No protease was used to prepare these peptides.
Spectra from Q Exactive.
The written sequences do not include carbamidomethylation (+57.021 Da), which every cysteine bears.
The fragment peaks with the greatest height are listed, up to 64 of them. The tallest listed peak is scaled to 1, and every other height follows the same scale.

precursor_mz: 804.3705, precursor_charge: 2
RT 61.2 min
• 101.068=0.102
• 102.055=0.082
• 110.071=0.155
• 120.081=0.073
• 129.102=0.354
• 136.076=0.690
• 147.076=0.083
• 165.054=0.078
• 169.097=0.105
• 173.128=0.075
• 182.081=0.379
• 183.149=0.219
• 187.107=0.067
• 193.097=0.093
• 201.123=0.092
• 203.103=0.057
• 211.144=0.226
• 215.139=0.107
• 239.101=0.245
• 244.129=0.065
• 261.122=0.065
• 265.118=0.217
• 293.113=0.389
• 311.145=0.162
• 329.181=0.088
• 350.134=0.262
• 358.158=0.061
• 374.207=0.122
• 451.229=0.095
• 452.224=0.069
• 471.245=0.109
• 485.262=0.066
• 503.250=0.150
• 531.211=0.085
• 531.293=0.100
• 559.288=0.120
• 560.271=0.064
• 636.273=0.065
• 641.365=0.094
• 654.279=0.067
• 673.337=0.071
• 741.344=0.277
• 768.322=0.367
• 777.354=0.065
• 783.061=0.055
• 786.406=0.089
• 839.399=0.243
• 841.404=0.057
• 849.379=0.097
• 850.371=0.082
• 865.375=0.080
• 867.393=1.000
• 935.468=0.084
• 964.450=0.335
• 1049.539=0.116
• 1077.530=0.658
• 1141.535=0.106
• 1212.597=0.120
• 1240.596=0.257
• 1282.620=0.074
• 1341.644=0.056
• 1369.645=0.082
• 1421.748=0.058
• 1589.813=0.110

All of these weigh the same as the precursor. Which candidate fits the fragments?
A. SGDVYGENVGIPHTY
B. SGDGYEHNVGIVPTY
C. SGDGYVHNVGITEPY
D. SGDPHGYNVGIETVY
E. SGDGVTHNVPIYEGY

Candidate E. Matched b and y ions per candidate: 2 for A, 1 for B, 1 for C, 1 for D and 11 for E.

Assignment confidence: 0.99
Assigned peaks:
* 867.393 = b9
* 136.076 = imm. Y
* 1077.530 = b11
* 293.113 = YE internal
* 182.081 = y1
* 768.322 = b8
* 964.450 = b10
* 741.344 = y6
* 350.134 = y3-H2O
* 1240.596 = b12
* 239.101 = y2
* 839.399 = a9
* 211.144 = PI internal
* 183.149 = PI-CO internal
* 265.118 = YE-CO internal
* 110.071 = imm. H
* 503.250 = PIYE internal
* 374.207 = PIY internal
* 1212.597 = a12
* 1049.539 = a11
* 849.379 = b9-H2O
* 201.123 = VT internal
* 531.211 = y4
* 102.055 = imm. E
* 1369.645 = b13
* 850.371 = b9-NH3
* 173.128 = VT-CO internal
* 452.224 = VTHN internal
* 654.279 = b7
* 636.273 = b7-H2O
* 560.271 = PIYEG internal
* 1341.644 = a13